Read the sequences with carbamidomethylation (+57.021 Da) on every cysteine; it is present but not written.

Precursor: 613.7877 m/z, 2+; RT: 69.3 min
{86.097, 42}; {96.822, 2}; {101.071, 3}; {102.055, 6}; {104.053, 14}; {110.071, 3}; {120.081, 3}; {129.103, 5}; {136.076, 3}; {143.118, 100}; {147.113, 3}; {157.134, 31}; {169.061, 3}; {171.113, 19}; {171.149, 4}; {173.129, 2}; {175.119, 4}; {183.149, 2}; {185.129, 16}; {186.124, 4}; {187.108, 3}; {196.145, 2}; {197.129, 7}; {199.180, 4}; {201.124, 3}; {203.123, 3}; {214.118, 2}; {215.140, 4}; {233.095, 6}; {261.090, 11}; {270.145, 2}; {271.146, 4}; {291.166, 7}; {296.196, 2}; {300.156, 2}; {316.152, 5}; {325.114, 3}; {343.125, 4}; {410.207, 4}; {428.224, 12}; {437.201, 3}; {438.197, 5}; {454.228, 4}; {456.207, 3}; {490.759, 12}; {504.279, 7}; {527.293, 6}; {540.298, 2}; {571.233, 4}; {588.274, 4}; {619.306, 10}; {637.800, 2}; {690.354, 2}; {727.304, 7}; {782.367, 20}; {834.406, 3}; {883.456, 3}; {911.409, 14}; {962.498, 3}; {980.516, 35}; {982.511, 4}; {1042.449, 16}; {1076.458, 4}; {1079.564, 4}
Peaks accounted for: {"L/I immonium": 86.10, "a_2": 157.13, "y_6": 782.37, "y_8": 1042.45, "b_2": 185.13, "y_7": 911.41, "M immonium": 104.05, "y_5": 619.31, "y_4": 504.28, "E immonium": 102.06, "y_1": 175.12, "y_7 2+": 456.21, "Y immonium": 136.08}
Best hit: ALMEYDESLR (confident, 99%)
Formula: C52H83N13O19S; Share of listed intensity explained: 35%; Protein's organism: Escherichia coli; Measured neutral mass: 1225.561 Da
Probably mixed in: GIEGSSLDVPENIVHSGK, 3+, precursor 613.32. Ions: y_1 147.11, b_2 171.11, y_3 291.17, b_3 300.16, y_4 428.22, y_5 527.29, y_8 883.46, y_9 980.52

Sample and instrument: Derived from Escherichia coli. For digestion, trypsin was used. Instrument and fragmentation method: Q Exactive Plus, HCD.